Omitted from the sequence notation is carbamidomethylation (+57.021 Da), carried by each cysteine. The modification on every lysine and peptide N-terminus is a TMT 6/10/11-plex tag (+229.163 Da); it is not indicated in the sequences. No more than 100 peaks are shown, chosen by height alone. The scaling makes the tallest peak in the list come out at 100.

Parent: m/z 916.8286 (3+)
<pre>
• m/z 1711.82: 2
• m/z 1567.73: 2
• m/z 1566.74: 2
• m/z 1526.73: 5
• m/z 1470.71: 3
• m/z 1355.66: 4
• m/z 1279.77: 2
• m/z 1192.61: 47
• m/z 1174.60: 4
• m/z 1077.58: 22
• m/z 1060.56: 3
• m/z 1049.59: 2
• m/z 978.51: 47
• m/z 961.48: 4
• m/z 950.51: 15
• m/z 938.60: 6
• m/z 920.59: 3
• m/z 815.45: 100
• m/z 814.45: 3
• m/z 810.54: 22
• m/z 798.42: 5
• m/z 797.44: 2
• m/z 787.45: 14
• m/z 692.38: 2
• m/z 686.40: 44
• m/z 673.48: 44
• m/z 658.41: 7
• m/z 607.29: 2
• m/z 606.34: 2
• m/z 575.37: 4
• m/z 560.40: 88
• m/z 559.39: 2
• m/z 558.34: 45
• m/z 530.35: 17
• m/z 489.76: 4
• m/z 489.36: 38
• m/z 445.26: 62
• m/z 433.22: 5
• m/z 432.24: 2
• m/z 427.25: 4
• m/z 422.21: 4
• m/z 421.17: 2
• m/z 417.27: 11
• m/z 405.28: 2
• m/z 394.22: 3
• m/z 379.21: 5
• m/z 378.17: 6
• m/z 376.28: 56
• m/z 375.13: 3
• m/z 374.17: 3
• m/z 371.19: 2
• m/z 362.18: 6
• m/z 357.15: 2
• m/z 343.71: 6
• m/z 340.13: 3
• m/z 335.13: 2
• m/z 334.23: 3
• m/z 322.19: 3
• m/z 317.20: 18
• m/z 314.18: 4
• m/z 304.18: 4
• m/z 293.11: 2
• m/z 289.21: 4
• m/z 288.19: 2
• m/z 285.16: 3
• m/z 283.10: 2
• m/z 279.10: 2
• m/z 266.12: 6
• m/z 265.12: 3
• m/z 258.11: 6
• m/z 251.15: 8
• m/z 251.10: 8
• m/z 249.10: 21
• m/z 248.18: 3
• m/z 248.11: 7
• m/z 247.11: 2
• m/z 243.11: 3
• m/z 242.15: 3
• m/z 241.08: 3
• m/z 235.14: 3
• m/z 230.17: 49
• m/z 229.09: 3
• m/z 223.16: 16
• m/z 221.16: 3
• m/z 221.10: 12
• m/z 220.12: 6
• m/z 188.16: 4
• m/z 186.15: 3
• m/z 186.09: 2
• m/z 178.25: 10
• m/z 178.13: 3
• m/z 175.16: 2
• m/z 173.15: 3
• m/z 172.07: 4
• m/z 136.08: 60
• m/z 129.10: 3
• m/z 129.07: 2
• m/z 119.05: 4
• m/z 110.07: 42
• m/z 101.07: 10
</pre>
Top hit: SQIQEYVDYNGGAGVQHIALK
Confidence: confident
Alternative assignments: n/a
PTMs: only the fixed ones
Theoretical neutral mass: 2747.4648 Da
Precursor mass error: -0.3 ppm
Cleavages seen: 18 of 20
Source protein: 4-hydroxyphenylpyruvate dioxygenase (HPD, P32754)
Neutral mass: 2747.464 Da
Order taken from the database: G12-G14
Explained peaks: 815.45: b5, 560.40: y3, 445.26: b2, 136.08: Imm-Y, 376.28: y1, 230.17: cleaved tag, 1192.61: b8, 978.51: b6, 558.34: b3, 686.40: b4, 673.48: y4, 110.07: Imm-H, 489.36: y2, 810.54: y5, 1077.58: b7, 317.20: b1, 530.35: a3, 223.16: int. HI-CO, 950.51: a6, 787.45: a5, 417.27: a2, 101.07: Imm-Q, 251.10: int. DY-CO, 251.15: int. HI, 658.41: a4, 378.17: int. YVD, 266.12: int. QH, 938.60: y6, 258.11: int. QE, 798.42: b5-NH3, 379.21: int. QHI, 1526.73: b11, 961.48: b6-NH3, 289.21: a1, 172.07: int. NG, 427.25: b2-H2O, 1355.66: b9, 1174.60: b8-H2O, 422.21: int. GVQH, 229.09: int. NGG, 322.19: int. HIA, 243.11: int. GGAG, 285.16: int. GVQ, 242.15: int. QI, 1060.56: b7-NH3, 265.12: int. EY-CO, 279.10: int. DY, 1049.59: a7, 1279.77: y11, 421.17: int. QEY, 335.13: int. YNG, 293.11: int. EY, 186.09: int. GGA, 129.07: int. GA, 797.44: b5-H2O, 371.19: int. IQE, 1711.82: b14

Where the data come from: Organism of origin: Homo sapiens. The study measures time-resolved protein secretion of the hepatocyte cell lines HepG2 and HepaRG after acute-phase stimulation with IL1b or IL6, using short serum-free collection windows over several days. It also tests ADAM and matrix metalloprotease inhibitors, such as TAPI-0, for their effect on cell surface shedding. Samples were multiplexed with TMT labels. Sample details: material: secretome (cell culture supernatant). Proteolysis: trypsin. Measurements were performed with Q Exactive as the instrument.